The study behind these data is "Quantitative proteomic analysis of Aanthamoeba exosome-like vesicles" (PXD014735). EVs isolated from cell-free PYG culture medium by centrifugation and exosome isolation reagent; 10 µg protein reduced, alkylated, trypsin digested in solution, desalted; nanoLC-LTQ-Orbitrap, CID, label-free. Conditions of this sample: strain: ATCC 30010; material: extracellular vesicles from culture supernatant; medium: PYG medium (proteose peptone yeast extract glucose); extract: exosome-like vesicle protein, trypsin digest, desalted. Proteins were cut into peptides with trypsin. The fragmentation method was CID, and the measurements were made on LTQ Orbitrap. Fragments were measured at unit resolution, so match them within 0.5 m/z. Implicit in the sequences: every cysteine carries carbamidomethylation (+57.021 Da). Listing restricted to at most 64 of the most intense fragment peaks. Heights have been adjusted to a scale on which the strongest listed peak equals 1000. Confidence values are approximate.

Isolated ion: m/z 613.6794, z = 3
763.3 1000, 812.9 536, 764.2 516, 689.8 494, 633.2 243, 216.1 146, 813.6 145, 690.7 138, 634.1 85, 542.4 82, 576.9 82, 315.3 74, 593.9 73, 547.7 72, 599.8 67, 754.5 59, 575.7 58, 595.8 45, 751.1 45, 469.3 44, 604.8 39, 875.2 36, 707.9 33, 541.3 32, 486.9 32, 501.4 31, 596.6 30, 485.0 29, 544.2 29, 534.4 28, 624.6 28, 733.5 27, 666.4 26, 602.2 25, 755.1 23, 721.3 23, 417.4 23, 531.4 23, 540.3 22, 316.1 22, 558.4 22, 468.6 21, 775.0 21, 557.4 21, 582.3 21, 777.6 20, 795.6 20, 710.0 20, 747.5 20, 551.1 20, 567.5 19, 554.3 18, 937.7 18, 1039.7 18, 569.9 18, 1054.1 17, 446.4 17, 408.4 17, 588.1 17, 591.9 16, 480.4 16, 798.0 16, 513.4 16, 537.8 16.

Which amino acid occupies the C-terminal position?
That is arginine (R).

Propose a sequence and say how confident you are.
TNVFLNGGVHQVVSVIR
Confidence: 98%

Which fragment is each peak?
937.7 y_8, 633.2 y_12^2, 689.8 y_13^2, 763.3 y_14^2, 812.9 y_15^2, 542.4 y_15^3, 216.1 b_2, 315.3 b_3, 1039.7 b_10, 558.4 b_5-17

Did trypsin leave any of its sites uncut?
None present.

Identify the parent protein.
Vacuolar protein 8 (ACA1_275830, L8GQE7), residues 442 to 458.

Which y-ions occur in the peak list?
y8, y12, y13, y14 and y15.